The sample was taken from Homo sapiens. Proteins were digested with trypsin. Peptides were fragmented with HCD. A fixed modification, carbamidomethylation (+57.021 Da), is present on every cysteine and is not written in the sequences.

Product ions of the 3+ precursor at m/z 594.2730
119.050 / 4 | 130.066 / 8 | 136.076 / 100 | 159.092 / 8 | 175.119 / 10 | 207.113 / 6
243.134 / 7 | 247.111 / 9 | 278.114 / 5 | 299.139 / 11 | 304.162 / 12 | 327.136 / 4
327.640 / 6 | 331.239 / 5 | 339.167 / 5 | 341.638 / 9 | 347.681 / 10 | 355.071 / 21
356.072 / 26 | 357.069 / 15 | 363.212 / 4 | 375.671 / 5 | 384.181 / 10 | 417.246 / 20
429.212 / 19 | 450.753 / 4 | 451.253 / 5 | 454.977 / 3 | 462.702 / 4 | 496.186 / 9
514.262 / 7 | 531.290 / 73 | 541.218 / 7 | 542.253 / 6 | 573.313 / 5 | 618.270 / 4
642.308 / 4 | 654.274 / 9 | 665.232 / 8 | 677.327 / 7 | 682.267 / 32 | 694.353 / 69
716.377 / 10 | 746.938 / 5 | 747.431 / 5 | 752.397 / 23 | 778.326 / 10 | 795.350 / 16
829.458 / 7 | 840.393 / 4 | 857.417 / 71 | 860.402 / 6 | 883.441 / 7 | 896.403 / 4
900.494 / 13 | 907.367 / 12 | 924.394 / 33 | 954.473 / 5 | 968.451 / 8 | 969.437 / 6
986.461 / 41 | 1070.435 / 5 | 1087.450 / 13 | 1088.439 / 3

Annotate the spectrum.
175.119 (y1+), 304.162 (y2+), 417.246 (y3+), 531.290 (y4+), 694.353 (y5+), 347.681 (y5++), 857.417 (y6+), 429.212 (y6++), 986.461 (y7+), 496.186 (b4+), 682.267 (b5+), 795.350 (b6+), 924.394 (b7+), 1087.450 (b8+), 514.262 (y4-NH3+), 677.327 (y5-NH3+), 339.167 (y5-NH3++), 840.393 (y6-NH3+), 968.451 (y7-H2O+), 969.437 (y7-NH3+), 618.270 (b5-CH4SO+), 778.326 (b6-NH3+), 907.367 (b7-NH3+), 1070.435 (b8-NH3+), 207.113 (a2+), 654.274 (a5+), 896.403 (a7+), 243.134 (int(LE)), 278.114 (int(YN)), 299.139 (int(YY-CO)), 327.136 (int(YY)), 136.076 (immonium Y), 159.092 (immonium W)

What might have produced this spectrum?
YANM(+15.99)WLEYYNLER
Match probability: 99%

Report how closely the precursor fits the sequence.
Theoretical m/z = 594.2715, thus error = +2.5 ppm.

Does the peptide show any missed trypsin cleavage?
There are none.

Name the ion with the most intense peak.
At m/z 136.076: immonium Y, corresponding to the immonium ion of tyrosine.